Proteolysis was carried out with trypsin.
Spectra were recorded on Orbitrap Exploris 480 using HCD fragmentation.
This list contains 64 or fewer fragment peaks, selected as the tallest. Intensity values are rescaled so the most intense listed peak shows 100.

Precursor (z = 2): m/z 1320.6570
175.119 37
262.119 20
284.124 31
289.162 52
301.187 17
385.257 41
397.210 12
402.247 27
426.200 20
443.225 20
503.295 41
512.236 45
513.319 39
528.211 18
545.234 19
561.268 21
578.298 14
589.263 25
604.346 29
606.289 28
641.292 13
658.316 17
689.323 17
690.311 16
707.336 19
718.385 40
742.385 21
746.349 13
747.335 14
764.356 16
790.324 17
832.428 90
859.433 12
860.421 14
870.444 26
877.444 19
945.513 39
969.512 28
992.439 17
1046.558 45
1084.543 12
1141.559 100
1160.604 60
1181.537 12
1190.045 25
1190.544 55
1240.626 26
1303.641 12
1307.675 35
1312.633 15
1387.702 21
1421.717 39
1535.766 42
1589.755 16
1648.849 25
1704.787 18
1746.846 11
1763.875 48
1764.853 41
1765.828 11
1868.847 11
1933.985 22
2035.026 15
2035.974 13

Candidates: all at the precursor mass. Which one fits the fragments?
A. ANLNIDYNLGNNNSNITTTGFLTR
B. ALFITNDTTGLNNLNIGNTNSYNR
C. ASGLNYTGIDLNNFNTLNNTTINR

C, that is, ASGLNYTGIDLNNFNTLNNTTINR. b and y ions that find a matching peak: 1 for A, 3 for B and 22 for C.

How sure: 99%
Peak identities: 175.119 -> y1 | 262.119 -> internal NF | 289.162 -> y2 | 402.247 -> y3 | 426.200 -> b5-NH3 | 443.225 -> b5 | 503.295 -> y4 | 578.298 -> a6 | 589.263 -> b6-NH3 | 604.346 -> y5 | 606.289 -> b6 | 689.323 -> b7-H2O | 690.311 -> b7-NH3 | 707.336 -> b7 | 718.385 -> y6 | 746.349 -> b8-H2O | 747.335 -> b8-NH3 | 764.356 -> b8 | 832.428 -> y7 | 859.433 -> b9-H2O | 860.421 -> b9-NH3 | 877.444 -> b9 | 945.513 -> y8 | 1046.558 -> y9 | 1160.604 -> y10 | 1307.675 -> y11 | 1421.717 -> y12 | 1535.766 -> y13 | 1648.849 -> y14 | 1746.846 -> y15-NH3 | 1763.875 -> y15 | 1933.985 -> y17 | 2035.026 -> y18